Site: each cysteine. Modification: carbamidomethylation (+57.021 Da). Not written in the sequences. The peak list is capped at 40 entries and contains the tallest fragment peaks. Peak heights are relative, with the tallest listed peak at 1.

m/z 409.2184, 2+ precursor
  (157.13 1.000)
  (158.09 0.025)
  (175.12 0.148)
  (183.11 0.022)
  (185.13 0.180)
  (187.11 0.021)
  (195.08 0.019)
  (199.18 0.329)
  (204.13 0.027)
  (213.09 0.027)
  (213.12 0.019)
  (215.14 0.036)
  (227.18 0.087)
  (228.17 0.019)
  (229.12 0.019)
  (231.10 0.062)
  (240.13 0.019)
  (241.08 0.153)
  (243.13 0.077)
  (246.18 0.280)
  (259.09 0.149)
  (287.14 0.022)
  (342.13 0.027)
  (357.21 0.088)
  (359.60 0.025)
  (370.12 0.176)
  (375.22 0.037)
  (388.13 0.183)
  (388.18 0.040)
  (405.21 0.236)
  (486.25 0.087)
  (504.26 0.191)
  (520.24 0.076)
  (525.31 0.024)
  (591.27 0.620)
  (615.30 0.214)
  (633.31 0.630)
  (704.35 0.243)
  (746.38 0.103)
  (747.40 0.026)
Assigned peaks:
* 157.13 = a2
* 185.13 = b2
* 215.14 = internal LE-CO
* 228.17 = y2-H2O
* 229.12 = internal EV
* 231.10 = internal EE-CO
* 241.08 = internal EE-H2O
* 243.13 = internal LE
* 246.18 = y2
* 259.09 = internal EE
* 357.21 = y3-H2O
* 370.12 = internal EEE-H2O
* 375.22 = y3
* 388.13 = internal EEE
* 486.25 = y4-H2O
* 504.26 = y4
* 615.30 = y5-H2O
* 633.31 = y5
* 746.38 = y6
Shortlist:
1) ALEEEVK [almost certain, 99%]
Modifications: none
Formula: C35H60N8O14
Theoretical neutral mass: 816.4229 Da
Precursor error: -0.8 ppm
Intensity explained: 64%
Residues the ladder does not order: V6-K7
Probably co-isolated: LLADTER (2+, m/z 409.22): y1 175.12, b2 227.18, y3 405.21, y4 520.24, y5 591.27, y6 704.35

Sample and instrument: Source organism: Pseudomonas aeruginosa PAO1. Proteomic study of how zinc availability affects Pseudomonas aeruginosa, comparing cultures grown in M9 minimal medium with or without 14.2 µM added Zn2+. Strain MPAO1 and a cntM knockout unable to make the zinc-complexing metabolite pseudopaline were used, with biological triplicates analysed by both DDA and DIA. Conditions of this sample: material: cells; medium: M9 minimal medium; time: 16 h (mid-log phase). Proteolysis: trypsin. Instrument for these spectra: Q Exactive.